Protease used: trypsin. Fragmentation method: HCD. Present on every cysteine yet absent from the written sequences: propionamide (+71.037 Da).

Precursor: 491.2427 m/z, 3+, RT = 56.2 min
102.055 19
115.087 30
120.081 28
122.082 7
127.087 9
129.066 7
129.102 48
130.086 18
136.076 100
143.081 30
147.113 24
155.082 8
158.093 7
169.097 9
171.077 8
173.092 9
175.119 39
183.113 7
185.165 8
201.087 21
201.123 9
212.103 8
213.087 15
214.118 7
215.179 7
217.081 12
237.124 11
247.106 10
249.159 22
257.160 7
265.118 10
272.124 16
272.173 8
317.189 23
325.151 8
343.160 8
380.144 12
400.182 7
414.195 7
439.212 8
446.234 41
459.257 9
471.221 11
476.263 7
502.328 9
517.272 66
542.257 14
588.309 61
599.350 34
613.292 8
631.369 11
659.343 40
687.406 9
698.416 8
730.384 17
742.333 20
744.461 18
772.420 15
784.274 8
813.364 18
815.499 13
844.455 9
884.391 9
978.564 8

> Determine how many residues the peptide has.
16 residues in total.

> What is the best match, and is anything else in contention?
EAAAAEQAAAEAAAAR, probability 95%

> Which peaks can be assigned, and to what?
- a1, 102.055
- y1-NH3, 158.093
- a2, 173.092
- y1, 175.119
- b2, 201.087
- int. AAA, 214.118
- b3, 272.124
- y3, 317.189
- b4-H2O, 325.151
- b4, 343.160
- int. AAEQ, 400.182
- b5, 414.195
- y6, 588.309
- y7, 659.343
- y8, 730.384
- b8, 742.333
- b9, 813.364

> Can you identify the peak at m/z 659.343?
The peak at m/z 659.343 is y7: the last 7 residues (AEAAAAR), charge 1+.

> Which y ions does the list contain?
y1, y3, y6, y7 and y8.